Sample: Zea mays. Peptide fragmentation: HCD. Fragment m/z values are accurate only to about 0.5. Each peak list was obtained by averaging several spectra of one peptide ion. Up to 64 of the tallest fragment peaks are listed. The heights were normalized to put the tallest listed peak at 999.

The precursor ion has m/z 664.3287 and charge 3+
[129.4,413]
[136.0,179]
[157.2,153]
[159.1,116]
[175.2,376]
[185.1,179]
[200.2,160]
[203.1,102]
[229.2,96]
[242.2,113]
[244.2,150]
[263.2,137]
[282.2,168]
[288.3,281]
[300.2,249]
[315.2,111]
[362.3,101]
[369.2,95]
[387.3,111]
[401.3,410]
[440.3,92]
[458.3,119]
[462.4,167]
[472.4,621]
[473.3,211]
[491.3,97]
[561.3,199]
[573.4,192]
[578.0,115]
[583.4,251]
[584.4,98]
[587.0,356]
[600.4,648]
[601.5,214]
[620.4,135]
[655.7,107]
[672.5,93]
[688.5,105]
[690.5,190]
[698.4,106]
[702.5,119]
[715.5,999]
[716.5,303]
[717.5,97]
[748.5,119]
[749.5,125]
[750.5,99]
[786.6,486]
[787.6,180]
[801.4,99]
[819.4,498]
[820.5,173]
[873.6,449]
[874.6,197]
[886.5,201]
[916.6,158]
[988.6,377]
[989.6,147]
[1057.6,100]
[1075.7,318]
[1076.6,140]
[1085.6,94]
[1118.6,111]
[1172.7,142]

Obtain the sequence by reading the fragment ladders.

Precursor neutral mass is 1989.964 Da (m/z 664.3287, charge state 3+).

The y series is read from the C-terminus and starts from water plus a proton (19.018):
y1 175.2: +156.2 = R
y2 288.3: +113.1 = L/I
y3 401.3: +113.0 = L/I
y4 472.4: +71.1 = A
y5 600.4: +128.0 = K/Q
y6 715.5: +115.1 = D
y7 786.6: +71.1 = A
y8 873.6: +87.0 = S
y9 988.6: +115.0 = D
y10 1075.7: +87.1 = S
y11 1172.7: +97.0 = P
End of the y ladder to MH+: 818.3 = residues not identified by this step

b ladder (N-terminus first), start = proton (1.007):
b2 200.2: +199.2 = a gap (could be A + K/Q, in either order)
b4 462.4: +262.2 = a gap (could be D + F, or D + M(+15.99), or M + M, or V + Y, in either order)
b5 561.3: +98.9 = V
b6 690.5: +129.2 = E
b7 819.4: +128.9 = E
b8 916.6: +97.2 = P
b10 1118.6: +202.0 = a gap (could be A + M, or C + V, or D + S, or T + T, in either order)

These steps get as far as <gap 199.2><gap 262.2>VEEPSDSAD(K/Q)ALLR, leaving the gaps open. Mass does not tell L from I, so L stands for either.

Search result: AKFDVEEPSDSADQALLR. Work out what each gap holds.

Gap 199.2 -> AK (199.132)
Gap 262.2 -> FD (262.095)
The peptide's calculated mass is 1989.964 Da.

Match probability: 0.99
Peaks accounted for: y1-H2O = 157.2; y1 = 175.2; b2 = 200.2; y2 = 288.3; y3 = 401.3; b4 = 462.4; y4 = 472.4; y4 iso1 = 473.3; b5 = 561.3; y5-NH3 = 583.4; y5-NH3 iso1 = 584.4; y11^2 = 587.0; y5 = 600.4; y5 iso1 = 601.5; b6-H2O = 672.5; b6 = 690.5; y6 = 715.5; y6 iso1 = 716.5; y7 = 786.6; y7 iso1 = 787.6; b7-H2O = 801.4; b7 = 819.4; b7 iso1 = 820.5; y8 = 873.6; y8 iso1 = 874.6; b8 = 916.6; y9 = 988.6; y9 iso1 = 989.6; y10-H2O = 1057.6; y10 = 1075.7; y10 iso1 = 1076.6; b10 = 1118.6; y11 = 1172.7